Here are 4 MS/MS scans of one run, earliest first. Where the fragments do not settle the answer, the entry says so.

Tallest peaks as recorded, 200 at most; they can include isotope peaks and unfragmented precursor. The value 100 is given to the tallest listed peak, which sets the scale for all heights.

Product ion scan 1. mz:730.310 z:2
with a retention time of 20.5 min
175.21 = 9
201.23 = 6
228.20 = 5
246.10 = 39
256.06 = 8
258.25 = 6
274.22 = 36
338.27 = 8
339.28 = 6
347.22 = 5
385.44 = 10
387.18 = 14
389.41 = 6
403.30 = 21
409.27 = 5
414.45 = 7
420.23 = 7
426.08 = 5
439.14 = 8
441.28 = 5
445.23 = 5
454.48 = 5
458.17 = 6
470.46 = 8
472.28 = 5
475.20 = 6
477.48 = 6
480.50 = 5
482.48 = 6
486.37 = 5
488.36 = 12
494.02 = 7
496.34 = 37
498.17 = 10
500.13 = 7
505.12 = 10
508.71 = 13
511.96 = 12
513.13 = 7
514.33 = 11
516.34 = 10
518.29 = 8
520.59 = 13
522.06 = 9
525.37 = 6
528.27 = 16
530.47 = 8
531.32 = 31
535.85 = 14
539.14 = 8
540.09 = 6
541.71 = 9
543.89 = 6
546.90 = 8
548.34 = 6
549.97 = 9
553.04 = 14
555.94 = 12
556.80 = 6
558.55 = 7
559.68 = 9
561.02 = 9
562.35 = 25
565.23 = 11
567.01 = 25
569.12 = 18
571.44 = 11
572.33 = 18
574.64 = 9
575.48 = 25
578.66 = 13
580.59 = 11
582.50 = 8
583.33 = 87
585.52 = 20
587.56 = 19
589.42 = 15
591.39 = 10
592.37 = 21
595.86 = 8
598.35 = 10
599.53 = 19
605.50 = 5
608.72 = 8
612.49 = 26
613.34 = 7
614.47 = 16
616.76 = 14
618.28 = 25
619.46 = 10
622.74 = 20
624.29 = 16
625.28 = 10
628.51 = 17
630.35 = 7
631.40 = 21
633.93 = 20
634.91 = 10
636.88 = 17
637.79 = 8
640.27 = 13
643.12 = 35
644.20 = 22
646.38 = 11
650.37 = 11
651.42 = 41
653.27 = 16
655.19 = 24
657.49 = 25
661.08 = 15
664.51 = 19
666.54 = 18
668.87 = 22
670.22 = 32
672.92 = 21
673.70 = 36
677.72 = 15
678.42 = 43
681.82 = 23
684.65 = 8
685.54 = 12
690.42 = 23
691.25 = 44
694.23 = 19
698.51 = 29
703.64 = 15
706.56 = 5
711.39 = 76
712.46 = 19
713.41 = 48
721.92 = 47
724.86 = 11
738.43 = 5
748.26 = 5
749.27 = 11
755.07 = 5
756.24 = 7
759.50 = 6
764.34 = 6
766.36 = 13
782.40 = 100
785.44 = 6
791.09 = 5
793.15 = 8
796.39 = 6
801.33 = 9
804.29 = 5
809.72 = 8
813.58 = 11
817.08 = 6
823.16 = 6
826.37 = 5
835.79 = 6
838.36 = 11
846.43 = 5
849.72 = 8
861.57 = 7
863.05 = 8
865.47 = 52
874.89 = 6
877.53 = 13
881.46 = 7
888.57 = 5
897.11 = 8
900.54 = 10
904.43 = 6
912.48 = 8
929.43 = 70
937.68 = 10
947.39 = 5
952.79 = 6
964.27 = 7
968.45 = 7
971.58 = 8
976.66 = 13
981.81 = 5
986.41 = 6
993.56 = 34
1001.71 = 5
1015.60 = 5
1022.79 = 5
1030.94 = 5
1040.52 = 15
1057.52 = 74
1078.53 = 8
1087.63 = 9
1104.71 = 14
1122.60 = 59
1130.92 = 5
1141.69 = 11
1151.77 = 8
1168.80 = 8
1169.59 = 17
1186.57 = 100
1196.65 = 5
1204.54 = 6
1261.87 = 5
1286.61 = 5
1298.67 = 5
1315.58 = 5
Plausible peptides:
- SE[+57.0215]EQM[+15.9949]AQSGTYR (weak)
- [+57.0215]-SEEQM[+15.9949]AQSGTYR (very weak)
Ions assigned, assuming the first:
- 175.21: y1
- 246.10: a2
- 256.06: b2-H2O
- 274.22: b2
- 338.27: y2
- 403.30: b3
- 496.34: y4
- 531.32: b4
- 583.33: y5
- 678.42: b5
- 711.39: y6
- 712.46: y6 iso1
- 749.27: b6
- 782.40: y7
- 912.48: y8-NH3
- 929.43: y8
- 947.39: b8-NH3
- 1040.52: y9-NH3
- 1057.52: y9
- 1122.60: b10
- 1169.59: y10-NH3
- 1186.57: y10

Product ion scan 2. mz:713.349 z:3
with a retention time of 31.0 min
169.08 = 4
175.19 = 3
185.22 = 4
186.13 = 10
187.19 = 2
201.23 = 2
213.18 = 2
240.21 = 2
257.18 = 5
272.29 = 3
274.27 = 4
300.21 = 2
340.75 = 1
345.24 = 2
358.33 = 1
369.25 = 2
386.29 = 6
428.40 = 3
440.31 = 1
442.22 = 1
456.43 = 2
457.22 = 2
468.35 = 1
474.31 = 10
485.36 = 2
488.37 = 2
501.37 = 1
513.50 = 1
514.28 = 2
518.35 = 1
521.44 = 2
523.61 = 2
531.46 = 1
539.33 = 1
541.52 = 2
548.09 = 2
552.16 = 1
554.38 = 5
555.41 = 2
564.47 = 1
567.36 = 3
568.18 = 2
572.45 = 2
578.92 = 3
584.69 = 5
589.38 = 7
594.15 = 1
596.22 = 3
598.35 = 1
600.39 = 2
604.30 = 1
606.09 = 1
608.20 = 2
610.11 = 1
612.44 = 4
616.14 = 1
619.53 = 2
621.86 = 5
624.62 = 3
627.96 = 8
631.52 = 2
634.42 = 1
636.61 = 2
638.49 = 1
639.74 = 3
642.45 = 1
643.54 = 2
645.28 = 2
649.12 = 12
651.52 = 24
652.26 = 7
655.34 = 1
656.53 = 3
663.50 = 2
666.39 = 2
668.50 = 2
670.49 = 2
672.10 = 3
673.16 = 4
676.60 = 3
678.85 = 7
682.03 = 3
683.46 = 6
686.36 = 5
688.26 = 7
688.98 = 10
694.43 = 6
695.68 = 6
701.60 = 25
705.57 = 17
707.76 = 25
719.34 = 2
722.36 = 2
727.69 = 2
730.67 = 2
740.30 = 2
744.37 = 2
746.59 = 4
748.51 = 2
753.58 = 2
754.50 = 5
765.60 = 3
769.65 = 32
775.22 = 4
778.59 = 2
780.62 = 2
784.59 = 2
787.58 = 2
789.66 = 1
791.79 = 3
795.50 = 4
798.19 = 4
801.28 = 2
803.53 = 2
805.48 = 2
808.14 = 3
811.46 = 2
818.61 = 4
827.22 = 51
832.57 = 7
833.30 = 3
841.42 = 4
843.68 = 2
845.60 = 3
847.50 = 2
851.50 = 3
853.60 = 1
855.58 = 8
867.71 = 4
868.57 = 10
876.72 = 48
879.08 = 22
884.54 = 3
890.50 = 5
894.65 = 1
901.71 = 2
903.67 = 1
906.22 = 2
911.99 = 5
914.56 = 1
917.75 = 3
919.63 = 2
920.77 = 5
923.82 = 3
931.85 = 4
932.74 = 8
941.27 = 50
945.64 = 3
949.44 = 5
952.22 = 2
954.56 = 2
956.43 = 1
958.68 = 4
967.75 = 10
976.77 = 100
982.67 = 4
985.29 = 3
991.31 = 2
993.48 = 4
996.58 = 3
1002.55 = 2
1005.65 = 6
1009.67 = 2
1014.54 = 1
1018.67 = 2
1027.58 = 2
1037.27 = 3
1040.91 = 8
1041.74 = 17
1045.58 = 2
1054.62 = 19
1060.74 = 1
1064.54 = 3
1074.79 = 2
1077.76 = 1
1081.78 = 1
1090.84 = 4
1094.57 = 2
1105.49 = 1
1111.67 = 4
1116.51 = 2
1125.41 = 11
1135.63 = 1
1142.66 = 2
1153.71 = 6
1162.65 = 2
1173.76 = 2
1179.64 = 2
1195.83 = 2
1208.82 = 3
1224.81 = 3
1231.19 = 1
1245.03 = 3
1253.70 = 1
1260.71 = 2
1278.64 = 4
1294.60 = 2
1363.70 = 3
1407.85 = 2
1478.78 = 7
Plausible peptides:
- GQAEVDKLYSRWDDAVER picked at isotope +1 (very strong)
Ions assigned:
- 175.19: y1
- 186.13: b2
- 257.18: b3
- 474.31: y4
- 589.38: y5
- 649.12: y10(2+)
- 651.52: y16(3+)
- 705.57: y11(2+)
- 769.65: y12(2+)
- 827.22: y13(2+)
- 841.42: b8
- 876.72: y14(2+)
- 890.50: y7
- 941.27: y15(2+)
- 967.75: y16-H2O(2+)
- 976.77: y16(2+)
- 1040.91: y17(2+)

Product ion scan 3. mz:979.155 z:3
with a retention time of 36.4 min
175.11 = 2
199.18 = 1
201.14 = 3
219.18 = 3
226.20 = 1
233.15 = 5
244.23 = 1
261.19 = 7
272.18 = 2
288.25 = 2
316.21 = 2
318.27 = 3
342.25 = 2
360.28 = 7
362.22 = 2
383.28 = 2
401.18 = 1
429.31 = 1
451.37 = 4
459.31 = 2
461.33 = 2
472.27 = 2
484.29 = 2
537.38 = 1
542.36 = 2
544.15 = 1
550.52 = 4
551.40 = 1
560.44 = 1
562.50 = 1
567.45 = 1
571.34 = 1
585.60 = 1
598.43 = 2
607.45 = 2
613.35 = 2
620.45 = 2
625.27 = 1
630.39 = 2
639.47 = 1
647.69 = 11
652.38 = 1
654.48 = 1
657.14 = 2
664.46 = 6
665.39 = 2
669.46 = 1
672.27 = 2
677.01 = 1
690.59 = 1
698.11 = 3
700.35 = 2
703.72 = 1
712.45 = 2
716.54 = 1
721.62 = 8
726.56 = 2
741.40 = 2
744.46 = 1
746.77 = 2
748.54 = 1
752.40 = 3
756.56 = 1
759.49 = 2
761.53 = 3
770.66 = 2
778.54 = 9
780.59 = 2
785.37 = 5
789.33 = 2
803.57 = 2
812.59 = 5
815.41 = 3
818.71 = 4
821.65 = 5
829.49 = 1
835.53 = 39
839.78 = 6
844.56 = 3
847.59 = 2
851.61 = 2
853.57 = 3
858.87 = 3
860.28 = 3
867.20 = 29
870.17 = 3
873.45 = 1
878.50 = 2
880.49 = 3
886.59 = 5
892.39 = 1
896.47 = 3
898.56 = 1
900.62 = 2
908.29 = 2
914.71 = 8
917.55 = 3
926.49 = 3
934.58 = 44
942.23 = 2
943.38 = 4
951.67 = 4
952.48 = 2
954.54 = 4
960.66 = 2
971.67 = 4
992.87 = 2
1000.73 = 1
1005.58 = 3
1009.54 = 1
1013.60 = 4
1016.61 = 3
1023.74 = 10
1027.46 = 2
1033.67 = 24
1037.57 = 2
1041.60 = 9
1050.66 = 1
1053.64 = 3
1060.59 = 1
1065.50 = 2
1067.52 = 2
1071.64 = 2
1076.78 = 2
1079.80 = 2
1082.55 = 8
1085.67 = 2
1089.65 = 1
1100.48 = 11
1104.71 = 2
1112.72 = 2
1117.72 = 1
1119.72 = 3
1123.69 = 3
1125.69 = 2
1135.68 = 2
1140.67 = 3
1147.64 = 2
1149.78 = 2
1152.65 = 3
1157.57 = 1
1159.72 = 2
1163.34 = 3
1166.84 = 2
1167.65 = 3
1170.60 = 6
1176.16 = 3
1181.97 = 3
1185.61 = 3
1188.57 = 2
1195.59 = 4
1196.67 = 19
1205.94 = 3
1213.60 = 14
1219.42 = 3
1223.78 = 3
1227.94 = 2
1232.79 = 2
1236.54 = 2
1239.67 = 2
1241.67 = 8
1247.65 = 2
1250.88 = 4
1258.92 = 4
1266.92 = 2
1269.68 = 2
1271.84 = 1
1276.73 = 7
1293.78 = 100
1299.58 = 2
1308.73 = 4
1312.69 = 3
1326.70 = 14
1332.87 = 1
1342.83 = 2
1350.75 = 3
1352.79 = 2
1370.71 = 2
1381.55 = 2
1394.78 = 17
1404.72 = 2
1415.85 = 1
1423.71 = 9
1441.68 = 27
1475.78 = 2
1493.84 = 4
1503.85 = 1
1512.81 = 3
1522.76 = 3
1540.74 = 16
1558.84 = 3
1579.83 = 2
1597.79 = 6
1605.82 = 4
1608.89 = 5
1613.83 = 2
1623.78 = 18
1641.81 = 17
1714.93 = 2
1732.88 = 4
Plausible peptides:
- EAAESTTSHGELLDVTPYVVGNNVYLR picked at isotope +1 (very strong)
Ions assigned:
- 201.14: b2
- 451.37: y3
- 550.52: y4
- 551.40: y4 iso1
- 647.69: y11(2+)
- 664.46: y5
- 665.39: y5 iso1
- 721.62: b14(2+)
- 778.54: y6
- 835.53: y7
- 896.47: b9-H2O
- 917.55: y8-NH3
- 934.58: y8
- 951.67: b18(2+)
- 1016.61: y9-NH3
- 1033.67: y9
- 1041.60: b20-H2O(2+)
- 1079.80: y19(2+)
- 1082.55: b11-H2O
- 1100.48: b11
- 1185.61: a12
- 1195.59: b12-H2O
- 1196.67: y10
- 1213.60: b12
- 1276.73: y11-NH3
- 1293.78: y11
- 1326.70: b13
- 1394.78: y12
- 1423.71: b14-H2O
- 1441.68: b14
- 1493.84: y13
- 1522.76: b15-H2O
- 1540.74: b15
- 1608.89: y14
- 1623.78: b16-H2O
- 1641.81: b16

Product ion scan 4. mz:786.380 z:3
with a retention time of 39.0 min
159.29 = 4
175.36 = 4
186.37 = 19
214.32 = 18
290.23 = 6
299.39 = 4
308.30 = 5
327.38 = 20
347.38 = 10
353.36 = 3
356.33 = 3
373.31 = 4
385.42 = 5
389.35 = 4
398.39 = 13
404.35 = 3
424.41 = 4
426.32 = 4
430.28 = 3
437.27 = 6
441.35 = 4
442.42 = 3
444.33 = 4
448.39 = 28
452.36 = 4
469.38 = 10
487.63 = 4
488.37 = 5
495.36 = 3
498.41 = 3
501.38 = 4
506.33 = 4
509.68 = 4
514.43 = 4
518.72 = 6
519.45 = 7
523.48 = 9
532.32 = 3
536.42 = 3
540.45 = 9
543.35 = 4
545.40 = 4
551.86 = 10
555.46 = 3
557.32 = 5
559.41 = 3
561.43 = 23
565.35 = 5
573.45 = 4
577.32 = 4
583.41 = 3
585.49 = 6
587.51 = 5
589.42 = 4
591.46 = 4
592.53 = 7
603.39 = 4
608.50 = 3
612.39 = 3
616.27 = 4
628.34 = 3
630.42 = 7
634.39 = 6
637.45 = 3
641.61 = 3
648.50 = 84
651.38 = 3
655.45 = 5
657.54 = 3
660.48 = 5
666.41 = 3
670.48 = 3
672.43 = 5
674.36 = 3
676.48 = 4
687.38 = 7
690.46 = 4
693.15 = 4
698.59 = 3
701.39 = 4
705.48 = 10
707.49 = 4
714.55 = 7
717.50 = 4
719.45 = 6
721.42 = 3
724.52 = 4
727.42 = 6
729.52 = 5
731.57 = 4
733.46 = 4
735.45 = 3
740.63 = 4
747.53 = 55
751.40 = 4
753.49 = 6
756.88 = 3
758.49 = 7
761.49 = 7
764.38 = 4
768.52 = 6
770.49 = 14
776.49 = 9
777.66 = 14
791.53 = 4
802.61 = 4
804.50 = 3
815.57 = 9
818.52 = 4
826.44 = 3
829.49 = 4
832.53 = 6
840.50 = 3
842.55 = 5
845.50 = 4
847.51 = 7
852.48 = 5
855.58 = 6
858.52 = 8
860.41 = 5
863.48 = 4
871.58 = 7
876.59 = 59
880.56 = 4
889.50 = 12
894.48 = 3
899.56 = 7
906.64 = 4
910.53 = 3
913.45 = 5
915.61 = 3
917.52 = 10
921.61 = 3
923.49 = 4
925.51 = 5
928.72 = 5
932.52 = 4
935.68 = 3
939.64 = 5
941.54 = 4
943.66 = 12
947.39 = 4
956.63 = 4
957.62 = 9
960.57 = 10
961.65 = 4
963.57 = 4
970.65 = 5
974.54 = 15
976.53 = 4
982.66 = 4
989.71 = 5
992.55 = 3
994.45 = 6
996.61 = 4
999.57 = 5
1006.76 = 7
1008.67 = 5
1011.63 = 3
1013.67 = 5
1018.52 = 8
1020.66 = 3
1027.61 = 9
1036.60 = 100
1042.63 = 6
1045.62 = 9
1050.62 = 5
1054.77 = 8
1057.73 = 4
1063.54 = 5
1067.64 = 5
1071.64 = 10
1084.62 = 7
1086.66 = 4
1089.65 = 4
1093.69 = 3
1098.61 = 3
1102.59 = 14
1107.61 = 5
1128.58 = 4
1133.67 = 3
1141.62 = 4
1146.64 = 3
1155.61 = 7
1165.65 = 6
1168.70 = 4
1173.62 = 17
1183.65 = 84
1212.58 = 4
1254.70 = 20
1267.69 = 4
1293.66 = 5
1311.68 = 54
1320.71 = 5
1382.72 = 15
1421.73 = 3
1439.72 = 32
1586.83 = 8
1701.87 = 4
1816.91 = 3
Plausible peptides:
- NVLAAADDFGAGAFC[+57.0215]EVSLTTAR picked at isotope +1 (very strong)
Ions assigned:
- 214.32: b2
- 327.38: b3
- 347.38: y3
- 398.39: b4
- 448.39: y4
- 469.38: b5
- 523.48: b11(2+)
- 540.45: b6
- 551.86: b12(2+)
- 561.43: y5
- 630.42: y6-H2O
- 637.45: b7-H2O
- 648.50: y6
- 655.45: b7
- 729.52: y7-H2O
- 747.53: y7
- 770.49: b8
- 858.52: y8-H2O
- 876.59: y8
- 889.50: a9 or b18-H2O(2+)
- 917.52: b9
- 974.54: b10
- 1027.61: b11-H2O
- 1036.60: y9
- 1045.62: b11
- 1102.59: b12
- 1165.65: y10-H2O
- 1173.62: b13
- 1183.65: y10
- 1254.70: y11
- 1311.68: y12
- 1320.71: b14
- 1382.72: y13
- 1439.72: y14
- 1586.83: y15
- 1701.87: y16
- 1816.91: y17

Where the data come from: Sample conditions: run type: fraction series; organism: Candidatus Nanohaloarchaeum antarcticus with Halorubrum lacusprofundi (enrichment co-culture); material: cells (whole cell protein extract); extract: SDS-PAGE gel slice, in-gel trypsin digest; fraction: gel slice 52-95 kDa. The protease here was trypsin. Note that the instrument was Orbitrap Fusion Lumos. The fragment scans are low resolution (about ±0.5 m/z).